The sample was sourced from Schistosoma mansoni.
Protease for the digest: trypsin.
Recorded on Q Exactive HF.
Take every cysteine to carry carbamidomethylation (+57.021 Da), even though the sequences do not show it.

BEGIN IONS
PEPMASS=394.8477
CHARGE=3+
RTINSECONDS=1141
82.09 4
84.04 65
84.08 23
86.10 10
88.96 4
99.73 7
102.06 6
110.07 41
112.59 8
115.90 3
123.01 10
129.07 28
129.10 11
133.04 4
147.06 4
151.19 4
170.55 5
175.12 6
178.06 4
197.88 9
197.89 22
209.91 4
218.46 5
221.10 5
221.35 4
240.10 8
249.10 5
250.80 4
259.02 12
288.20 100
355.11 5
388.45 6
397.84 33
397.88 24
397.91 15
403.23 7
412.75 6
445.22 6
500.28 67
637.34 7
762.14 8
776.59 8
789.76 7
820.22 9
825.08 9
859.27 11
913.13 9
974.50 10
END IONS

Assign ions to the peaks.
y1 +R 175.12; y2 +L 288.20; y3 +D 403.23; y4 +P 500.28; y5 +H 637.34; b2-H2O 240.10; a1 102.06; immonium E-H2O 84.04; immonium L/I 86.10; immonium H 110.07; immonium C(cam) 133.04

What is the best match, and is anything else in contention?
EQCQHPDLR
Confidence: 99%

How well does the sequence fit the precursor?
The m/z calculates to 394.8489, so the error is -2.9 ppm.

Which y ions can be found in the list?
y1, y2, y3, y4 and y5.

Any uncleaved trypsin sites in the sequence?
Count: 0.

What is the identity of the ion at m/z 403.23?
The annotation at m/z 403.23 is y3, which stands for the last 3 residues (DLR), charge 1+.